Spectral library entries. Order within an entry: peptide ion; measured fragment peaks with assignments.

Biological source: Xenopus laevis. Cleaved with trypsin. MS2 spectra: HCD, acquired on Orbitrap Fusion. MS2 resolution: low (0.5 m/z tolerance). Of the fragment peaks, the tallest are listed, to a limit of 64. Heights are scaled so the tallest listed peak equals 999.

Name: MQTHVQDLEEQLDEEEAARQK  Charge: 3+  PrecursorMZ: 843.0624
129.09	368	y1-H2O
130.01	151	?
135.98	158	?
147.13	162	y1
175.12	373	?
240.09	183	?
242.98	232	b2-NH3
258.19	309	?
259.13	234	?
260.05	239	b2
272.02	375	?
339.90	158	?
343.21	157	?
361.13	243	b3
385.17	168	?
445.43	197	?
460.14	999	?
463.12	284	?
470.16	224	a4
498.14	182	b4
499.19	244	?
538.34	288	y9²⁺
559.20	287	?
573.26	347	y5
595.01	403	y10²⁺
597.28	413	b5
598.18	223	?
614.28	199	?
644.23	229	y16³⁺
658.37	272	?
659.26	230	?
667.03	274	?
670.38	188	b11²⁺
702.37	577	y6
718.50	297	?
723.03	322	y18³⁺ or y12²⁺
723.95	314	?
756.76	430	y19³⁺
758.23	480	?
831.36	502	y7
837.53	968	?
840.31	660	b7
927.30	231	?
954.34	325	?
958.48	268	?
960.40	245	y8
985.30	325	?
997.76	283	?
1015.51	584	y17²⁺
1075.50	815	y9
1076.47	474	y9 13C
1082.44	348	b9
1083.51	299	b9 13C
1084.75	265	?
1134.72	711	y19²⁺
1135.40	356	?
1183.88	184	?
1185.45	242	?
1188.45	449	y10
1189.62	447	?
1211.29	468	?
1212.51	166	?
1339.50	204	b11
1340.50	156	b11 13C
Est. probability: 0.99